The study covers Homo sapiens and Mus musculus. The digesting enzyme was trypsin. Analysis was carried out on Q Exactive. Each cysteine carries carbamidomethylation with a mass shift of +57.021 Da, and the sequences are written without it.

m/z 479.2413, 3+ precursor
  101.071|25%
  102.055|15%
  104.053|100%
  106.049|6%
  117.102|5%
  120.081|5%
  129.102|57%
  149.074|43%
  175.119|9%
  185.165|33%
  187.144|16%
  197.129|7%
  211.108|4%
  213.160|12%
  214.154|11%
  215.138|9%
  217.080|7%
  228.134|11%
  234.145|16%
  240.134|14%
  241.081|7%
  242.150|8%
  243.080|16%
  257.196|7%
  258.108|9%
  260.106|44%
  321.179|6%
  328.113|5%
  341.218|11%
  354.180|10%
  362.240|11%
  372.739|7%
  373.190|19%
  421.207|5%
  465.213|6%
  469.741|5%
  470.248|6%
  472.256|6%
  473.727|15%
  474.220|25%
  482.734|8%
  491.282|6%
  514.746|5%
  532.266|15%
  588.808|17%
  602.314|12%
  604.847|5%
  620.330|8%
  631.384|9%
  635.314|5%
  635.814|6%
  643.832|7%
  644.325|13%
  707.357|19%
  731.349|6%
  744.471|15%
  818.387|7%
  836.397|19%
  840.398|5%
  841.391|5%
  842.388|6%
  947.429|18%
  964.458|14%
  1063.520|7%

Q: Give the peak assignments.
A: 106.049 is y1 +S; 234.145 is y2 +K; 362.240 is y3 +K; 491.282 is y4 +E; 620.330 is y5 +E; 707.357 is y6 +S; 354.180 is y6 2+; 836.397 is y7 +E; 964.458 is y8 +Q; 482.734 is y8 2+; 1063.520 is y9 +V; 532.266 is y9 2+; 588.808 is y10 2+ +L; 260.106 is b2 +MQ; 373.190 is b3 +L; 472.256 is b4 +V; 602.314 is y5-H2O; 818.387 is y7-H2O; 947.429 is y8-NH3; 473.727 is y8-H2O 2+; 474.220 is y8-NH3 2+; 643.832 is y11-H2O 2+; 644.325 is y11-NH3 2+; 243.080 is b2-NH3; 185.165 is internal LV-CO; 213.160 is internal LV; 214.154 is internal QL-CO; 217.080 is internal ES; 228.134 is internal VQ; 242.150 is internal QL; 257.196 is internal KK; 258.108 is internal QE; 341.218 is internal QLV; 101.071 is imm Q; 102.055 is imm E; 104.053 is imm M

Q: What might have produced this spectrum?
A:
#1 MQLVQESEEKKS - 99%

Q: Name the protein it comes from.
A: Protein PIGBOS1 (PIGBOS1, A0A0B4J2F0, Homo sapiens), residues 43 to 54.

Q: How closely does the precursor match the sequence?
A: From the calculated m/z, 479.2414, an error of -0.3 ppm follows.